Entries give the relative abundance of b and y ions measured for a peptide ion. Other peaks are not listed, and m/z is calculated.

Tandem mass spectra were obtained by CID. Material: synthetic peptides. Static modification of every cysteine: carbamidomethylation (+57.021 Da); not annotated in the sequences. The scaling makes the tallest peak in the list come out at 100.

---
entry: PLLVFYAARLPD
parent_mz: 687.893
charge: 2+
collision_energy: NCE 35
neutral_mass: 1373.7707
moz: [1277.725, 1164.641, 1144.688, 1051.557, 1031.604, 952.489, 875.503, 805.420, 804.465, 733.428, 642.357, 639.366, 621.374, 572.847, 571.320, 570.365, 526.282, 516.305, 500.283, 476.748, 423.297, 403.214, 344.182, 324.228, 231.098, 211.144]
RelativeIntensity: [2, 13, 100, 13, 37, 39, 26, 47, 19, 11, 38, 27, 29, 37, 32, 26, 2, 26, 28, 5, 13, 3, 14, 10, 34, 7]
annotation: ["y_11", "y_10", "b_10", "y_9", "b_9", "y_8", "b_8", "y_7", "b_7", "b_6", "y_6", "y_11++", "b_11++", "b_10++", "y_5", "b_5", "y_9++", "b_9++", "y_4", "y_8++", "b_4", "y_7++", "y_3", "b_3", "y_2", "b_2"]

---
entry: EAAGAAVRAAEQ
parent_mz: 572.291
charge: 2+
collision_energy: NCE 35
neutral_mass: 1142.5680
moz: [997.506, 943.496, 872.458, 868.464, 815.437, 797.426, 744.400, 726.389, 673.363, 507.770, 499.257, 472.251, 471.220, 436.733, 434.735, 418.193, 408.222, 400.183, 399.217, 372.704, 363.698, 347.156, 337.185, 329.146, 276.119, 272.124, 201.087]
RelativeIntensity: [70, 21, 27, 89, 18, 20, 100, 34, 79, 14, 21, 42, 31, 8, 4, 23, 5, 61, 5, 2, 3, 10, 3, 8, 30, 15, 5]
annotation: ["b_11", "y_10", "y_9", "b_10", "y_8", "b_9", "y_7", "b_8", "y_6", "y_11++", "b_11++", "y_10++", "b_6", "y_9++", "b_10++", "y_4", "y_8++", "b_5", "b_9++", "y_7++", "b_8++", "y_3", "y_6++", "b_4", "y_2", "b_3", "b_2"]

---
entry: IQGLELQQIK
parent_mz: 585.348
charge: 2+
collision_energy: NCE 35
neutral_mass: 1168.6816
moz: [1023.583, 928.546, 910.499, 871.525, 782.441, 758.441, 654.382, 629.398, 541.298, 528.806, 516.314, 412.255, 388.255, 299.171, 260.197, 242.150]
RelativeIntensity: [9, 100, 4, 7, 4, 27, 4, 13, 6, 18, 9, 6, 4, 9, 5, 19]
annotation: ["b_9", "y_8", "b_8", "y_7", "b_7", "y_6", "b_6", "y_5", "b_5", "y_9++", "y_4", "b_4", "y_3", "b_3", "y_2", "b_2"]

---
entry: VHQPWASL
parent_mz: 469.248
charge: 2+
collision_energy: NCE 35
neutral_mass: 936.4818
moz: [806.394, 719.362, 701.362, 648.325, 573.303, 462.246, 419.714, 403.701, 365.193, 360.185, 290.171, 237.135, 231.627, 219.134]
RelativeIntensity: [57, 100, 9, 38, 14, 1, 3, 97, 17, 6, 14, 10, 3, 67]
annotation: ["b_7", "b_6", "y_6", "b_5", "y_5", "b_4", "y_7++", "b_7++", "b_3", "b_6++", "y_3", "b_2", "b_4++", "y_2"]

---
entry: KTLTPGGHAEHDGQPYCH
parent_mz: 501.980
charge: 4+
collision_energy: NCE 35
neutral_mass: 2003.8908
moz: [876.331, 845.403, 831.839, 781.315, 763.871, 761.304, 732.789, 715.345, 704.282, 675.768, 655.377, 651.315, 626.273, 622.805, 617.281, 607.238, 598.356, 592.590, 576.224, 571.720, 565.291, 563.938, 554.895, 541.334, 521.213, 509.583, 507.198, 496.762, 488.862, 479.171, 477.232, 469.855, 450.848, 444.282, 438.669, 434.546, 432.240, 415.539, 396.722, 381.155, 377.196, 352.645, 343.234, 316.107, 299.682, 288.615, 230.150, 156.077]
RelativeIntensity: [2, 3, 19, 46, 2, 10, 5, 25, 3, 3, 3, 20, 73, 7, 9, 7, 7, 8, 96, 2, 16, 7, 28, 1, 36, 2, 2, 1, 34, 13, 100, 9, 3, 4, 9, 15, 2, 15, 7, 2, 4, 1, 3, 10, 2, 39, 1, 5]
annotation: ["y_7", "b_16++", "y_15++", "y_14++", "b_15++", "y_6", "y_13++", "b_14++", "y_5", "y_11++", "b_7", "b_13++", "y_17+++", "b_12++", "b_17+++", "y_10++", "b_6", "y_16+++", "y_4", "y_9++", "b_11++", "b_16+++", "y_15+++", "b_5", "y_14+++", "b_15+++", "y_8++", "b_10++", "y_13+++", "y_3", "b_14+++", "y_12+++", "y_11+++", "b_4", "y_7++", "b_13+++", "b_9++", "b_12+++", "b_8++", "y_6++", "b_11+++", "y_5++", "b_3", "y_2", "b_6++", "y_4++", "b_2", "y_1"]

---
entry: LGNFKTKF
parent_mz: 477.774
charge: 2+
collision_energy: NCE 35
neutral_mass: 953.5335
moz: [841.457, 789.462, 784.435, 670.392, 661.367, 560.319, 523.324, 432.224, 421.232, 395.229, 392.721, 335.700, 331.187, 294.181, 285.156, 280.663, 262.166, 171.113, 166.086]
RelativeIntensity: [25, 63, 26, 32, 29, 16, 31, 21, 99, 100, 88, 3, 3, 17, 22, 2, 4, 21, 46]
annotation: ["y_7", "b_7", "y_6", "y_5", "b_6", "b_5", "y_4", "b_4", "y_7++", "y_3", "y_6++", "y_5++", "b_6++", "y_2", "b_3", "b_5++", "y_4++", "b_2", "y_1"]

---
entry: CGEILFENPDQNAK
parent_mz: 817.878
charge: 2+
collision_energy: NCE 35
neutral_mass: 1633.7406
moz: [1488.642, 1417.696, 1303.562, 1288.653, 1175.504, 1062.485, 1060.477, 963.424, 915.417, 849.381, 786.374, 720.339, 672.331, 644.830, 575.278, 573.270, 460.186, 347.102, 332.193]
RelativeIntensity: [6, 5, 4, 14, 63, 100, 2, 20, 55, 31, 74, 25, 53, 3, 5, 26, 24, 26, 6]
annotation: ["b_13", "y_12", "b_11", "y_11", "b_10", "y_9", "b_9", "b_8", "y_8", "b_7", "y_7", "b_6", "y_6", "y_11++", "y_5", "b_5", "b_4", "b_3", "y_3"]

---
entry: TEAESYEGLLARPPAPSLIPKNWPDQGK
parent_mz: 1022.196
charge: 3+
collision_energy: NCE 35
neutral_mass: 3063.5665
moz: [1996.039, 1744.938, 1647.885, 1585.786, 1479.795, 1459.738, 1382.743, 1367.198, 1320.643, 1317.706, 1309.684, 1295.711, 1274.190, 1261.158, 1192.658, 1182.627, 1168.118, 1164.542, 1128.137, 1111.097, 1099.626, 1093.505, 1069.542, 1047.049, 1043.084, 998.523, 986.542, 980.421, 972.490, 951.023, 941.981, 885.439, 872.973, 867.337, 844.395, 841.923, 824.446, 810.315, 793.396, 775.920, 740.401, 730.352, 681.273, 648.359, 591.817, 544.273, 535.275, 518.209, 447.220, 431.177, 422.701, 332.193, 302.135]
RelativeIntensity: [5, 3, 2, 6, 10, 1, 14, 37, 50, 50, 6, 2, 34, 4, 50, 7, 6, 7, 98, 2, 19, 7, 68, 1, 64, 18, 84, 13, 3, 68, 15, 4, 100, 3, 9, 3, 3, 5, 6, 3, 14, 7, 4, 2, 3, 12, 13, 2, 1, 3, 1, 5, 1]
annotation: ["b_19", "y_16", "y_15", "b_15", "y_13", "b_27++", "y_12", "b_25++", "b_12", "y_24++", "b_24++", "y_11", "y_23++", "b_23++", "y_22++", "y_10", "b_22++", "b_11", "y_21++", "b_21++", "y_20++", "b_10", "y_9", "b_20++", "y_19++", "b_19++", "y_18++", "b_9", "y_8", "y_17++", "b_18++", "b_17++", "y_16++", "b_8", "y_7", "b_16++", "y_15++", "b_7", "b_15++", "y_14++", "y_13++", "y_6", "b_6", "y_11++", "y_10++", "y_5", "y_9++", "b_5", "y_4", "b_4", "y_7++", "y_3", "b_3"]

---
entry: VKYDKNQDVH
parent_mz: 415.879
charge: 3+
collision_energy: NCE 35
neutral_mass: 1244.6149
moz: [634.356, 612.274, 573.781, 545.780, 509.733, 506.261, 498.231, 496.246, 428.201, 391.234, 374.703, 370.688, 370.172, 306.640, 255.145, 228.171, 156.077]
RelativeIntensity: [3, 2, 23, 6, 100, 3, 1, 49, 5, 2, 1, 5, 8, 1, 29, 9, 9]
annotation: ["b_5", "y_5", "y_9++", "b_9++", "y_8++", "b_4", "y_4", "b_8++", "y_7++", "b_3", "b_6++", "y_6++", "y_3", "y_5++", "y_2", "b_2", "y_1"]